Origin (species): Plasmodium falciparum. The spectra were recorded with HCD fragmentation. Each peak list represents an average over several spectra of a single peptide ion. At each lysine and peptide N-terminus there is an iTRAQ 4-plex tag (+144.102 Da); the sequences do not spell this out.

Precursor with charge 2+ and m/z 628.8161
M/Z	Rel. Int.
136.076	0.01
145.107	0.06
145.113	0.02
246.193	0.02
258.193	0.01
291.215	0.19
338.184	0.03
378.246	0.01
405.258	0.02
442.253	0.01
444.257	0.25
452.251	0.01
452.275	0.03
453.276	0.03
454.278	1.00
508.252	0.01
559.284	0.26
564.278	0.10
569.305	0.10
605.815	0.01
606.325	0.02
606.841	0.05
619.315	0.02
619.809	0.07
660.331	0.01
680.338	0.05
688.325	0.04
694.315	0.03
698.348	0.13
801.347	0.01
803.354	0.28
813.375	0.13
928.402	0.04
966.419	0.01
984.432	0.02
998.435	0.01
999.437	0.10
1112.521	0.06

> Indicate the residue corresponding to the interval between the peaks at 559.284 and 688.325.
Spacing 129.041 -> glutamate (E), residue mass 129.043.

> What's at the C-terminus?
Lysine, i.e. K.

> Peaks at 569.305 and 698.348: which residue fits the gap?
Gap of 129.043 observed, consistent with residue mass 129.043 for glutamate (E).

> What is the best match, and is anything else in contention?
{"LADDEDYK": "near certain"}

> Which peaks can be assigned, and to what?
mz,ion
136.076,immonium Y
145.107,cleaved tag
258.193,b1
291.215,y1
444.257,b3
454.278,y2
559.284,b4
569.305,y3
619.809,precursor-H2O²⁺
660.331,a5
680.338,y4-H2O
688.325,b5
698.348,y4
803.354,b6
813.375,y5
928.402,y6
966.419,b7
999.437,y7